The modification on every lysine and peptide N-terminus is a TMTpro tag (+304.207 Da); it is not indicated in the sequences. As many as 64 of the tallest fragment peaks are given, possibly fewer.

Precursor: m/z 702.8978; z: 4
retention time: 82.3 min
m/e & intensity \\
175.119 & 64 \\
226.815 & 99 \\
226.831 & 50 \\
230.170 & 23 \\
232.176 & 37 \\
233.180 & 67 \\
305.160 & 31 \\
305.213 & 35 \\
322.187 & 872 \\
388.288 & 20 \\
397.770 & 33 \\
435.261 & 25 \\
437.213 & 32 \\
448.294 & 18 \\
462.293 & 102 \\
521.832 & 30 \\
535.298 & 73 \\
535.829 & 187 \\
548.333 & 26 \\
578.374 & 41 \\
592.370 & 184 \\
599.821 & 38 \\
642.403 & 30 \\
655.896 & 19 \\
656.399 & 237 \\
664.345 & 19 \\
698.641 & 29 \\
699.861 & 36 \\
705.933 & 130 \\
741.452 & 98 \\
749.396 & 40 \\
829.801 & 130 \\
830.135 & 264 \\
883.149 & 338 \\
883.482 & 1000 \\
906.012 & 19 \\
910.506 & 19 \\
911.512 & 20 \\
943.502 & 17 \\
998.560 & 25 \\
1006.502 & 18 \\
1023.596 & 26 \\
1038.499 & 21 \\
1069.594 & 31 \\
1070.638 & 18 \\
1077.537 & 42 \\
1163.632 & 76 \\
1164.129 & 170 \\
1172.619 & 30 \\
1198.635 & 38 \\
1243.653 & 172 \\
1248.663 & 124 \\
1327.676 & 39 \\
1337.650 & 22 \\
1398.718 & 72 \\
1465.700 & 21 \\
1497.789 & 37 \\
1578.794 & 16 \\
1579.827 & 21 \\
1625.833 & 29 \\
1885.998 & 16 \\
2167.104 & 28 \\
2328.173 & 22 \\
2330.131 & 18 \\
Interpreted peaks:
322.187,y2
830.135,b14+++ M+1
656.399,b6++
535.829,b4++
592.370,b5++
829.801,b14+++
705.933,b7++
462.293,b3++
741.452,b8++
535.298,y6++
1398.718,y9
175.119,y1
749.396,y10++
1327.676,y8
1198.635,y7
599.821,y7++
1497.789,y10
699.861,y9++
305.213,whole tag
397.770,b2++
437.213,y3
1069.594,y6
305.160,y2-NH3
698.641,p-NH3++++
1625.833,y11
548.333,internal-KD
435.261,y4++
998.560,y5
906.012,b11++
664.345,y8++
1070.638,b4
943.502,y13++
1885.998,y13
Possible sequences:
1) GKEFIQVAEEAEKDFR [99%]
PTMs: only the fixed ones; Molecular formula: C108[13C]21H205N25[15N]6O37; Theoretical neutral mass: 2807.5639 Da; Matched intensity: 53%; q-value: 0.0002; Observed mass: 2807.562 Da; Stretches of unproven order: G1-K2

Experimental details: Protease for the digest: trypsin. Instrument = Orbitrap Fusion Lumos.